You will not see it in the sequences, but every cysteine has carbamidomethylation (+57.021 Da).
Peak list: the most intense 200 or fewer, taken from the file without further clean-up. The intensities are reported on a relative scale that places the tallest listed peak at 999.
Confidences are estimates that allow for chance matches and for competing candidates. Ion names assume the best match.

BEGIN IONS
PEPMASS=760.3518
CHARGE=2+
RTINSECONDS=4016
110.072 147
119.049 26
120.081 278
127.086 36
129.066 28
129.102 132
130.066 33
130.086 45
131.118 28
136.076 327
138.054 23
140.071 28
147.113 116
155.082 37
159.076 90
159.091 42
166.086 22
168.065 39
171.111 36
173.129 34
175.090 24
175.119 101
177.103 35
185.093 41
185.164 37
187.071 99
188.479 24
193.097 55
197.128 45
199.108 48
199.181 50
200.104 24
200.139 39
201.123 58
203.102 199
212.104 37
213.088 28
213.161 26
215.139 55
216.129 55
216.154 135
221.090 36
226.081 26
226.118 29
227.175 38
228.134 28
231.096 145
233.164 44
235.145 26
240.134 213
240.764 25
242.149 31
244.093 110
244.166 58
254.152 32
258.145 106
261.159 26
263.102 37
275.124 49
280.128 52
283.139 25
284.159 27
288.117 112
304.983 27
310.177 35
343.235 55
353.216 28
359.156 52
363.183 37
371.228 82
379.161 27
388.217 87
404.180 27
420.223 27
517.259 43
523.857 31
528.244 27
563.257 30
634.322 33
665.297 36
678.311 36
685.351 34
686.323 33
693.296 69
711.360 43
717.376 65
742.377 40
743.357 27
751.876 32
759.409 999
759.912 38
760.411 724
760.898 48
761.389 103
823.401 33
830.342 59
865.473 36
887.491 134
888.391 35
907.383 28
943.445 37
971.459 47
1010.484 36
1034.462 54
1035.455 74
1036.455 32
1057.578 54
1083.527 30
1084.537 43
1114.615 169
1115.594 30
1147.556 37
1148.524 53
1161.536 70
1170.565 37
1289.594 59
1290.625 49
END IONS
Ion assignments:
166.086: y(1)
280.128: y(2)
693.296: y(5)
830.342: y(6)
943.445: y(7)
1161.536: y(9)
1289.594: y(11)
231.096: b(2)
288.117: b(3)
359.156: b(4)
263.102: y(2)-NH3
213.088: b(2)-H2O
203.102: a(2)
110.072: H immonium
120.081: F immonium
Match: TEGAAFIHHFENF
Confidence in the match: near certain
Formula: C71H94N18O20
Calculated monoisotopic mass: 1518.6892 Da
Intensity explained: 17%
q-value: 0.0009
Observed mass: 1518.689 Da
Order not fixed by the main ion series: T1-E2, A5-F6, H9-E11

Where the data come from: The protein sample was treated with trypsin for digestion. These are HCD spectra acquired on Q Exactive HF-X.